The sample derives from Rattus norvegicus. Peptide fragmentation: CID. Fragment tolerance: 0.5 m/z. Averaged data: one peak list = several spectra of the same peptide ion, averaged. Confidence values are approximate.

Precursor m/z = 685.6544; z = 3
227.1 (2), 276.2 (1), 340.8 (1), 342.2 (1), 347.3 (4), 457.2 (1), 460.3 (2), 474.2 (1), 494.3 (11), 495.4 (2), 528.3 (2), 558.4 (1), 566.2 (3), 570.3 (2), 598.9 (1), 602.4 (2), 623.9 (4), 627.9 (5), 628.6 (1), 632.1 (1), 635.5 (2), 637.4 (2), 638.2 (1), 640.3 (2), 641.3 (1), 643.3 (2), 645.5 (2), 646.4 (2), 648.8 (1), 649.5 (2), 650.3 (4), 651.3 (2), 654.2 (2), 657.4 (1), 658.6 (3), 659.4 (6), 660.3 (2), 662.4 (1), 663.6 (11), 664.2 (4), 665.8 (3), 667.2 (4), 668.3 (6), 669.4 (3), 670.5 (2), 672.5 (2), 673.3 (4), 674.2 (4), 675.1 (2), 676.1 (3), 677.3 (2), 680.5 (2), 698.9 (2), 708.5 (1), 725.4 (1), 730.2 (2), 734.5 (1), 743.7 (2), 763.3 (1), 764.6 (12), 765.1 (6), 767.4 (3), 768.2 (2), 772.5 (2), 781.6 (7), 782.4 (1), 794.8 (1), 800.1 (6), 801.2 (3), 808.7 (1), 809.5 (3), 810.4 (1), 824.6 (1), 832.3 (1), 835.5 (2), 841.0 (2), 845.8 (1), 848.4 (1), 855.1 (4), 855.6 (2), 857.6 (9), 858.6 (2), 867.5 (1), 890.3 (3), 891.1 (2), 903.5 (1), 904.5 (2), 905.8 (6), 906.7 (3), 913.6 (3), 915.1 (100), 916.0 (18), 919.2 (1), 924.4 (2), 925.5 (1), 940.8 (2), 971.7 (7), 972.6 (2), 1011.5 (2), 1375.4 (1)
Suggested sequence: LLDDAMAADKSDEWFATR, probability 99%
Formula: C89H135N23O31S
Protein's organism: Rattus norvegicus
Stretches of unproven order: D9-D12, E13-W14, A16-R18
What each peak is:
347.3 → y3
494.3 → y4
495.4 → y4 isotope
623.9 → b12(2+)
627.9 → y10(2+)
659.4 → b6
660.3 → b6 isotope
663.6 → y11(2+)
698.9 → y12(2+)
730.2 → b7
764.6 → y13(2+)
781.6 → b14(2+)
800.1 → y14(2+)
809.5 → y6
810.4 → y6 isotope
855.1 → b15(2+)
857.6 → y15(2+)
915.1 → y16(2+)
971.7 → y17(2+)